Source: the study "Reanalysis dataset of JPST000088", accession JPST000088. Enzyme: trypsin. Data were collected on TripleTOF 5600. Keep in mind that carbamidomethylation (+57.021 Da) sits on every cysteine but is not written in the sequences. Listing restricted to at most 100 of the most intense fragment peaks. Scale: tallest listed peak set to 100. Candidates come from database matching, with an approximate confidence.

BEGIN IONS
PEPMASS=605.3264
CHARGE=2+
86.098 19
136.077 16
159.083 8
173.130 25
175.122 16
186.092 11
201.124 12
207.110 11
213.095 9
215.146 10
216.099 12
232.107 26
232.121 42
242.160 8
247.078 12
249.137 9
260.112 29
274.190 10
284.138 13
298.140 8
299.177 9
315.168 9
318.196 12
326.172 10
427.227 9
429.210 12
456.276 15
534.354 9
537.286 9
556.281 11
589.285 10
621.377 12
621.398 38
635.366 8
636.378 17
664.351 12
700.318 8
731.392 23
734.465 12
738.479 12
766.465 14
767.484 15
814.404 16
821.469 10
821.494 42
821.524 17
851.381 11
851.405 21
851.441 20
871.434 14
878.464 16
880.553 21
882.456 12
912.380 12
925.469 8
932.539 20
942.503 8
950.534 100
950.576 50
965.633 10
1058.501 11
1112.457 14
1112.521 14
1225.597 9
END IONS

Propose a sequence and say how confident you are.
CVESLSFIVR
ID confidence: very strong, 99%
Other possibilities: none close

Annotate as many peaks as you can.
y(1) at 175.122, y(2) at 274.190, y(4) at 534.354, y(5) at 621.377, y(6) at 734.465, y(7) at 821.494, y(8) at 950.534, b(2) at 260.112, y(8)-H2O at 932.539, imm. L/I at 86.098

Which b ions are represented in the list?
b2.

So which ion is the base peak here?
m/z 950.534 is labelled y(8), which refers to the last 8 residues (ESLSFIVR), charge 1+.